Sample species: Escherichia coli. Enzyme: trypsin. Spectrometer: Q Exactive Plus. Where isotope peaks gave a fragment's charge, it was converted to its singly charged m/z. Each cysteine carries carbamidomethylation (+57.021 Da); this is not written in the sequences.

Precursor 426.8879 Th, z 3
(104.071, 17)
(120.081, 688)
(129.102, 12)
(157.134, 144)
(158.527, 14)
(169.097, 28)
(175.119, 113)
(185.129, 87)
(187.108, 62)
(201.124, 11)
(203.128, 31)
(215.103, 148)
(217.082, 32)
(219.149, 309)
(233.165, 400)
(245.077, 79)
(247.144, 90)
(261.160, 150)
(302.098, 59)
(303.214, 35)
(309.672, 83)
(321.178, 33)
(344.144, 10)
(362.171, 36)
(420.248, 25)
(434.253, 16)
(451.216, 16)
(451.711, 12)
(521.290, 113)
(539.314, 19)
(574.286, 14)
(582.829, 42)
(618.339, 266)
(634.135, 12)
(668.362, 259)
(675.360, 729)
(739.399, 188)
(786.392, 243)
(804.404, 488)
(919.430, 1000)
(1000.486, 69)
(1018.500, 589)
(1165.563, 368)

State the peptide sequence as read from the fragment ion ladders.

At charge 3+, a precursor m/z of 426.8879 gives a neutral mass of 1277.642 Da.

Stepping through the y ions from the C-terminus, beginning from water plus a proton (19.018):
y1 175.119: +156.101 = R
y2 303.214: +128.095 = K
y3 434.253: +131.039 = M
y4 521.290: +87.037 = S
y5 618.339: +97.049 = P
y6 675.360: +57.021 = G
y7 804.404: +129.044 = E
y8 919.430: +115.026 = D
y9 1018.500: +99.070 = V
y10 1165.563: +147.063 = F
Between the last y ion and the whole peptide (MH+): 113.09 = L/I

So the match is IFVDEGPSMKR, and its mass works out to 1277.644 Da. The masses do not tell L from I, so that choice is not read from the ladders.

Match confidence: very high, 99%
Marked peaks: y1 175.119 | y2 303.214 | y3 434.253 | y4 521.290 | y5 618.339 | y5^2 309.672 | y6 675.360 | y7 804.404 | y8 919.430 | y9 1018.500 | y10 1165.563 | b2 261.160 | y7-H2O 786.392 | y8-H2O^2 451.216 | y9-H2O 1000.486 | y10-H2O^2 574.286 | a2 233.165 | int VD-CO 187.108 | int VD 215.103 | int DE-CO 217.082 | int FV-CO 219.149 | int DE 245.077 | int FV 247.144 | int DEG 302.098 | int VDE 344.144 | int FVD 362.171 | imm. F 120.081